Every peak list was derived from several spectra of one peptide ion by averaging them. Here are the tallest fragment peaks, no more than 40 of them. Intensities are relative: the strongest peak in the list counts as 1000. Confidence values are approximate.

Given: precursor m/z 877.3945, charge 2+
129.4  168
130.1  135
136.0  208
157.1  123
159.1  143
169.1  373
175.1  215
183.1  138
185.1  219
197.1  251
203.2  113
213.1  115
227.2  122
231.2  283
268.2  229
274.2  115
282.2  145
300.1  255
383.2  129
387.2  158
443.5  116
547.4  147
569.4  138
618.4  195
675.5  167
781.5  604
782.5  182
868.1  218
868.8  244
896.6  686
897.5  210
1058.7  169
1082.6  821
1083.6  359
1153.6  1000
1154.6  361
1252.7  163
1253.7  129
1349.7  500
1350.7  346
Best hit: DDSSPVAWDYASWVR 99%
Chemical formula: C79H108N20O26; Calculated monoisotopic mass: 1752.7744 Da; Explained intensity: 75%; Bonds covered: 11 of 14; Stretches of unproven order: S12-W13
Peak labels: 1153.6 = y9; 1082.6 = y8; 896.6 = y7; 781.5 = y6; 1349.7 = y11; 1154.6 = y9 iso1; 1083.6 = y8 iso1; 1350.7 = y11 iso1; 231.2 = b2; 300.1 = b3-H2O; 868.8 = p-H2O++; 175.1 = y1; 897.5 = y7 iso1; 136.0 = imm Y; 618.4 = y5; 782.5 = y6 iso1; 675.5 = y11++; 1252.7 = y10; 387.2 = b4-H2O; 547.4 = y4; 159.1 = imm W; 1253.7 = y10 iso1; 157.1 = y1-H2O; 274.2 = y2; 213.1 = b2-H2O; 203.2 = a2

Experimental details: Taxon: Zea mays. The peptide ions were fragmented by HCD. MS2 resolution: low (0.5 m/z tolerance).